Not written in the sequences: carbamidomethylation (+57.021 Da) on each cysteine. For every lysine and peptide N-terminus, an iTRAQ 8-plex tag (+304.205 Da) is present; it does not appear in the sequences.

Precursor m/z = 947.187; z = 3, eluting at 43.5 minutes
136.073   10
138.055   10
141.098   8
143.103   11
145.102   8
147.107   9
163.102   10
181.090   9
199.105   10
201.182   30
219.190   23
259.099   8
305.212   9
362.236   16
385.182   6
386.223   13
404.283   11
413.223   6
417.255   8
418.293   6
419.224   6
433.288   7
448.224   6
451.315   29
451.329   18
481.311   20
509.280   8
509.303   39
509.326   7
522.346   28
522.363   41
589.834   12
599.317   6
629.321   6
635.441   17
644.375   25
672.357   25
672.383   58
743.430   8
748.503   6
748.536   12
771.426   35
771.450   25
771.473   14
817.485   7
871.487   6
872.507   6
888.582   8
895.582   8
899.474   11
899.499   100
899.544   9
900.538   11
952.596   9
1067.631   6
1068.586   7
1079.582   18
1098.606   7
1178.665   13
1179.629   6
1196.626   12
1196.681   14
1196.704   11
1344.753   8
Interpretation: GFYVQPTVFSNVEDGM(ox)LIAK (0.99)
PTMs: oxidation on M16
Molecular formula: C116[13C]14H203N29[15N]2O37S
Theoretical neutral mass: 2838.5087 Da
Bonds covered: 12 of 19
Measured neutral mass: 2838.539 Da
Order not fixed by the main ion series: P6-V8, F9-V12, E13-D14, G15-M16
Peak identities: {"immonium Y": 136.073, "cleaved tag": 305.212, "b1": 362.236, "int(VFSN)": 448.224, "y1": 451.315, "a2": 481.311, "b2": 509.303, "y2": 522.363, "y8-H2O(2+)": 589.834, "y3": 635.441, "a3": 644.375, "b3": 672.357, "y4": 748.536, "b4": 771.426, "y6-CH4SO": 888.582, "b5": 899.499, "y6": 952.596, "b7-H2O": 1079.582, "b8-H2O": 1178.665, "b8-NH3": 1179.629, "y8": 1196.626, "b8": 1196.681}

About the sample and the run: The origin of the sample is Arachis hypogaea. Sample details: run type: fraction series; material: shell; extract: high-pH reversed-phase peptide fraction; itraq channels: mixed treatment conditions. Proteolytic enzyme: trypsin. Measurements were performed with TripleTOF 5600 as the instrument.